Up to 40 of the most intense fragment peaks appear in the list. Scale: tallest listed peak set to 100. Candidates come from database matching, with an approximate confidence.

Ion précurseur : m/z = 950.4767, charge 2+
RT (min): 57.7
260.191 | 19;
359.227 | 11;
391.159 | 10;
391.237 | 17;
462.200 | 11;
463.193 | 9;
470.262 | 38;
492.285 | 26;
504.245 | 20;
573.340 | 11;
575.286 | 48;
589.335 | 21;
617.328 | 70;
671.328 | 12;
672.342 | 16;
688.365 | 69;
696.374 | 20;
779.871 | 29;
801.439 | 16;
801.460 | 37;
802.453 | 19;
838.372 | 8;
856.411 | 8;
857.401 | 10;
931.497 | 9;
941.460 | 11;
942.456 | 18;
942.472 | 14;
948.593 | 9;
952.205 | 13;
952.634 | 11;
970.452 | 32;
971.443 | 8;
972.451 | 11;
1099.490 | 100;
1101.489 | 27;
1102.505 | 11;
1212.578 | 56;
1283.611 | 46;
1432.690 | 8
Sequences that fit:
#1 ILDQFAIENC[Carbamidomethyl]GFTMIK (99%)
PTMs: carbamidomethylation on C10 | Elemental formula: C85H134N20O25S2 | Theoretical neutral mass: 1898.9270 Da | Share of listed intensity explained: 62% | Bonds covered: 10 of 15 | Taxon: Candidatus Lokiarchaeum | Observed mass: 1898.939 Da | Order not fixed by the main ion series: I1-D3, G11-F12, M14-K16
What each peak is:
1099.490,y9
617.328,b5
688.365,b6
1212.578,y10
1283.611,y11
470.262,b4
970.452,y8
779.871,y13(2+)
492.285,y4
589.335,a5
504.245,int. LDQF
696.374,y6
391.237,y3
941.460,prec-H2O(2+)
462.200,int. DQFA
391.159,int. DQF
856.411,y7

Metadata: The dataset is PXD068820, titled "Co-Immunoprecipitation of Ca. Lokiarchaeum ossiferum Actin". Sample organism: Candidatus Lokiarchaeum ossiferum. Sample details: material: formaldehyde-crosslinked cell lysate; treatment: IgG beads (control); extract: immunoprecipitation, on-bead digest. Enzyme used for proteolysis: trypsin. Data acquired on timsTOF HT.